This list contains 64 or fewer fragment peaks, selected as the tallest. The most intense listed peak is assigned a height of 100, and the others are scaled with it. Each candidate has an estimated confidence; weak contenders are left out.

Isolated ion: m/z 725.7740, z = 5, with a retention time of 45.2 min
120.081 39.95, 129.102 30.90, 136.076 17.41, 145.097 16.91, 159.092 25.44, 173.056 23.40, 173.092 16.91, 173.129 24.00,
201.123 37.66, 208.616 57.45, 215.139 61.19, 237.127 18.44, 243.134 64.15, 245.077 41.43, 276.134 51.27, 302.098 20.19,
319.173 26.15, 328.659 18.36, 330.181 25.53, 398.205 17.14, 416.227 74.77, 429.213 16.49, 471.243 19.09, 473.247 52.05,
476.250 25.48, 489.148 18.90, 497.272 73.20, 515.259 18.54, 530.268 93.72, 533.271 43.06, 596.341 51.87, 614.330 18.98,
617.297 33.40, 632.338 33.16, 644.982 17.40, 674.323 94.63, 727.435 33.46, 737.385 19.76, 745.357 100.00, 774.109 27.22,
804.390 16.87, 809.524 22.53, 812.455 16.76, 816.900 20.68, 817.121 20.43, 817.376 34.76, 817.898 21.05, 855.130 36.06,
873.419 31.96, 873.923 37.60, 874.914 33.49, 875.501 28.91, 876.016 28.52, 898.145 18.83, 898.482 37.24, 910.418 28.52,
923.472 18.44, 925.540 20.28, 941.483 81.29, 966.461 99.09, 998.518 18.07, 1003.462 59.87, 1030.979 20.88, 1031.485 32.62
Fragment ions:
- 120.081: Imm-F
- 173.056: int(GD)
- 173.129: a2+
- 201.123: b2+
- 208.616: y4++
- 215.139: int(EI-CO)
- 237.127: y5++
- 243.134: int(EI)
- 245.077: int(DE)
- 276.134: int(FQ)
- 302.098: int(GDE)
- 319.173: y3+
- 328.659: y8-H2O++
- 330.181: b3-H2O+
- 416.227: y4+
- 471.243: y11++
- 473.247: y5+
- 476.250: b4+
- 489.148: int(DEED)
- 515.259: b5-H2O+
- 530.268: y6+
- 533.271: b5+
- 614.330: b6-H2O+
- 617.297: y7+
- 632.338: b6+
- 674.323: y8+
- 745.357: y9+
- 804.390: b8+
- 855.130: y25+++
- 875.501: y18++
- 898.145: y26+++
- 898.482: y26+++ isotope
- 923.472: y11-H2O+
- 941.483: y11+
Call: VTFQGVGDEEDEDEIIVPKKKLVDPVAGSGGPGSR - high, 90%
Mods: none
Share of listed intensity explained: 60%
Bond coverage: 16 of 34
Source protein: CD2 antigen cytoplasmic tail-binding protein 2 (CD2BP2, O95400)
Measured neutral mass: 3623.834 Da

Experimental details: The sample material stems from Homo sapiens. The sample was digested using trypsin. Spectra were acquired by HCD fragmentation.